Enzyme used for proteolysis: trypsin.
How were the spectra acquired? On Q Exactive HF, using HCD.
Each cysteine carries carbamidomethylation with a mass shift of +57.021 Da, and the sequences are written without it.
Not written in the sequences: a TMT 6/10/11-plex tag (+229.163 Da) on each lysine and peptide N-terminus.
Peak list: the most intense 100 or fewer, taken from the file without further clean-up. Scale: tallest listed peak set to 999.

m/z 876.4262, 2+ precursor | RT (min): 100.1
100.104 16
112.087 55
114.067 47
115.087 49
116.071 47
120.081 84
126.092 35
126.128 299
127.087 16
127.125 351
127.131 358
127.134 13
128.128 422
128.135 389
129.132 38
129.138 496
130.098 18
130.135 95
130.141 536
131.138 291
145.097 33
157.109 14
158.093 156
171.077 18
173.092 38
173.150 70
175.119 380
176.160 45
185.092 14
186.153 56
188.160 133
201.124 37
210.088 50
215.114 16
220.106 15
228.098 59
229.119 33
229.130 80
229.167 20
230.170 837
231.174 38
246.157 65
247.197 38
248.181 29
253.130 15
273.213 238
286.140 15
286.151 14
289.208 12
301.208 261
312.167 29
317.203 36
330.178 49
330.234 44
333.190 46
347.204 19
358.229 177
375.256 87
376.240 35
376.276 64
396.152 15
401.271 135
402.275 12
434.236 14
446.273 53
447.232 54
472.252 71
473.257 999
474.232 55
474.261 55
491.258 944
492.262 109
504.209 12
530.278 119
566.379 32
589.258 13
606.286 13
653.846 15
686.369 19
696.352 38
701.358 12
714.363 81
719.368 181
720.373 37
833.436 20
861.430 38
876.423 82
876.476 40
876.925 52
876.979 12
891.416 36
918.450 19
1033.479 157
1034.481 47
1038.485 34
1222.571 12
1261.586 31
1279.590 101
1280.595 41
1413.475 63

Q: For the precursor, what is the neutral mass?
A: Take the m/z, subtract 1.00728, multiply what remains by 2, and you get 1750.838 Da.

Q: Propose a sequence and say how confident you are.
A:
* AGDGPSFGDLDGSTAR (near certain, 99%)

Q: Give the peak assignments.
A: immonium R-NH3 112.087 | immonium F 120.081 | reporter ion 126.128 | reporter ion 127.125 | reporter ion 127.131 | reporter ion 127.134 | reporter ion 128.128 | reporter ion 128.135 | reporter ion 129.132 | reporter ion 129.138 | reporter ion 130.135 | reporter ion 130.141 | reporter ion 131.138 | TA-CO internal 145.097 | y1-H2O 157.109 | y1-NH3 158.093 | TA internal 173.092 | y1 175.119 | PS internal 185.092 | DL-CO internal 201.124 | DL internal 229.119 | y2-NH3 229.130 | intact tag 230.170 | intact tag iso1 231.174 | y2 246.157 | a1 273.213 | GDL internal 286.140 | b1 301.208 | y3-NH3 330.178 | a2 330.234 | y3 347.204 | b2 358.229 | y4 434.236 | b3 473.257 | y5-NH3 474.232 | b3 iso1 474.261 | y5 491.258 | y5 iso1 492.262 | PSFGD internal 504.209 | b4 530.278 | y6-NH3 589.258 | y6 606.286 | a6 686.369 | b6-H2O 696.352 | y7-H2O 701.358 | b6 714.363 | y7 719.368 | y7 iso1 720.373 | a7 833.436 | b7 861.430 | precursor 2+ 876.423 | precursor 2+ iso1 876.925 | y9 891.416 | b8 918.450 | b9 1033.479 | b9 iso1 1034.481 | y10 1038.485 | y12 1222.571 | b11 1261.586 | y13 1279.590 | y13 iso1 1280.595